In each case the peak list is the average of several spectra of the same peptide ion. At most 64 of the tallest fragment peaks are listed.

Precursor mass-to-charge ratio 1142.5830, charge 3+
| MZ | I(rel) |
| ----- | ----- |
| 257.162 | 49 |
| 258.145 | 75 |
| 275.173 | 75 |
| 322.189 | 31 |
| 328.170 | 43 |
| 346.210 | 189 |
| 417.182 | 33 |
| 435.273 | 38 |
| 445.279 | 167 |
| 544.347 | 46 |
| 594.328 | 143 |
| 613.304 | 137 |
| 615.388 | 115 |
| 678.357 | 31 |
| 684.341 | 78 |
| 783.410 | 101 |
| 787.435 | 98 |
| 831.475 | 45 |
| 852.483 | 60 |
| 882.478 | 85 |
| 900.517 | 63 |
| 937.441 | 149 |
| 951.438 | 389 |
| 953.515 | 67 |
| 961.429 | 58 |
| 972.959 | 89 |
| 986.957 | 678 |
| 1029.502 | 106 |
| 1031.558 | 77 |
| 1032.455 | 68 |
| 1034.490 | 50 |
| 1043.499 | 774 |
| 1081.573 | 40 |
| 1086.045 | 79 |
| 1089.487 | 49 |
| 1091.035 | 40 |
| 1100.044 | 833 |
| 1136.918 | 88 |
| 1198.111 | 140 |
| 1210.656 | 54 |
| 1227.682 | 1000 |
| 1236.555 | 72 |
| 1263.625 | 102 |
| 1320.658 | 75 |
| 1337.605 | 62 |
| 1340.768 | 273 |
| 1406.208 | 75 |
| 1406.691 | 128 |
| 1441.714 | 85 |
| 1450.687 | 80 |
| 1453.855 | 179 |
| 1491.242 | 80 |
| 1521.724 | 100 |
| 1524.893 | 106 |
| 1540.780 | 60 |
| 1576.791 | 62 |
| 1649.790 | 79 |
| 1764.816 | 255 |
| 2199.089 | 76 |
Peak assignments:
257.162 y2-18
258.145 y2-17
275.173 y2
322.189 internal HAI
328.170 internal PVM
346.210 y3
417.182 internal MLGD
435.273 internal HAII
445.279 y4
544.347 y5
613.304 internal PVMLGD
615.388 y6
787.435 y8
831.475 y16(2+)
900.517 y9
951.438 b18(2+)
961.429 b8
986.957 b19(2+)
1031.558 y10
1032.455 b9
1034.490 b20-18(2+)
1043.499 b20(2+)
1089.487 b10
1091.035 b21-18(2+)
1100.044 b21(2+)
1136.918 precursor-17(3+)
1198.111 b23(2+)
1210.656 y12-17
1227.682 y12
1236.555 b11
1263.625 b24(2+)
1337.605 b12
1340.768 y13
1441.714 b28(2+)
1450.687 b13
1453.855 y14
1491.242 b29(2+)
1521.724 b14
1524.893 y15
1540.780 b30(2+)
1649.790 b16
1764.816 b17
2199.089 b21
Interpretation: Q[-17.0265]FREQMSAAGFTLAGADHAIIPVMLGDAVVAQK
Match confidence: 99%

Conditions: The analysed material came from Escherichia coli. Ion dissociation was performed by HCD.